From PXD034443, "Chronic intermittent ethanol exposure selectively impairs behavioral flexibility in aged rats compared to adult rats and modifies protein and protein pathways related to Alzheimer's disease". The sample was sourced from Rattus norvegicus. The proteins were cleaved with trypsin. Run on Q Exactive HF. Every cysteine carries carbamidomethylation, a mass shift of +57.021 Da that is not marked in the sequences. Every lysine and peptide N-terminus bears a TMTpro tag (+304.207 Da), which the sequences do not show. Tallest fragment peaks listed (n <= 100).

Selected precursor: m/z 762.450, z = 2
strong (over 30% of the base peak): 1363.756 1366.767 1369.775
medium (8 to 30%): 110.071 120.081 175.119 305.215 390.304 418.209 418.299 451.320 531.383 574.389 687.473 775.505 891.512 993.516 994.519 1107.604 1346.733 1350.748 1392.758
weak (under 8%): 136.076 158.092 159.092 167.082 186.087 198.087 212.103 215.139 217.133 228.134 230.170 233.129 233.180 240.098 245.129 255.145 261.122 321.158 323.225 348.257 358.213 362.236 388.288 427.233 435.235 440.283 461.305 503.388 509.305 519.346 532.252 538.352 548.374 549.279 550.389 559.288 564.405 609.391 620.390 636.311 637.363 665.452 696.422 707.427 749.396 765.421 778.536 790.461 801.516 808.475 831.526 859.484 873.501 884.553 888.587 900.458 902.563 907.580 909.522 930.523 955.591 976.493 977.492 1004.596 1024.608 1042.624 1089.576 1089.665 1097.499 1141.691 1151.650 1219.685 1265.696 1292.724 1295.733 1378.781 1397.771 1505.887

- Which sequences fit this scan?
  #1 LLPFLSNPYR, 0.99

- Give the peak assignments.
  175.119 [y1], 435.235 [y3], 549.279 [y4], 636.311 [y5], 749.396 [y6], 993.516 [y8], 418.299 [b1], 531.383 [b2], 775.505 [b4], 888.587 [b5], 1089.665 [b7], 158.092 [y1-NH3], 321.158 [y2-NH3], 418.209 [y3-NH3], 532.252 [y4-NH3], 976.493 [y8-NH3], 1089.576 [y9-NH3], 390.304 [a1], 503.388 [a2], 358.213 [LPF internal], 559.288 [PFLSN internal], 120.081 [F immonium], 136.076 [Y immonium], 305.215 [intact tag]